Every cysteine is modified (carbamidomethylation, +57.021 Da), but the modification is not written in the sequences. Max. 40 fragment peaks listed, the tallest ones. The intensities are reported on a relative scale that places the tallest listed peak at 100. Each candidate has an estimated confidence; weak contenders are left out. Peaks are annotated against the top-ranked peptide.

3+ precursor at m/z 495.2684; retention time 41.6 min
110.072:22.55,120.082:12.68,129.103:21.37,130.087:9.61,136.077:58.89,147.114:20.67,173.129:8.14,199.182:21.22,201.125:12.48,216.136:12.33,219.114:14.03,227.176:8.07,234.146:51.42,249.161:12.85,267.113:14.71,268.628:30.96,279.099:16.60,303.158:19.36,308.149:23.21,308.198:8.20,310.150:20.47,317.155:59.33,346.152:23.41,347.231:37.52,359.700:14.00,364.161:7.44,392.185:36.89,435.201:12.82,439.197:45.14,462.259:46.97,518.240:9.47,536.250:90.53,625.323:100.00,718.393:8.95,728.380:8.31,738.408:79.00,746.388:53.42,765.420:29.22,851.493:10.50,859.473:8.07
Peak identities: 110.072 (H immonium), 129.103 (y1-H2O), 130.087 (y1-NH3), 136.077 (Y immonium), 147.114 (y1), 173.129 (int(LS-CO)), 199.182 (int(LL-CO)), 201.125 (int(LS)), 216.136 (y2-H2O), 227.176 (int(LL)), 234.146 (y2), 267.113 (int(HE)), 268.628 (b5++), 279.099 (int(YD)), 308.149 (b6-H2O++), 308.198 (int(PPL)), 310.150 (b3), 317.155 (b6++), 346.152 (int(HEP-H2O)), 347.231 (y3), 364.161 (int(HEP)), 392.185 (int(LYD)), 435.201 (int(AHEP)), 439.197 (b4), 462.259 (y4), 518.240 (b5-H2O), 536.250 (b5), 625.323 (y5), 718.393 (a7), 728.380 (b7-H2O), 738.408 (y6), 746.388 (b7), 851.493 (y7), 859.473 (b8)
What it could be:
1) TAHEPPLLYDLSK 99%
PTMs: none
Theoretical neutral mass: 1482.7718 Da
Precursor mass error: +7.8 ppm
Matched intensity: 91%
Backbone bonds with an ion: 10 of 12
From protein: Arylsulfatase A (ARSA, P15289)
Protein positions: 421-433
Residues whose order the peaks leave open: T1-H3

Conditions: Taxon: Homo sapiens. These are HCD spectra.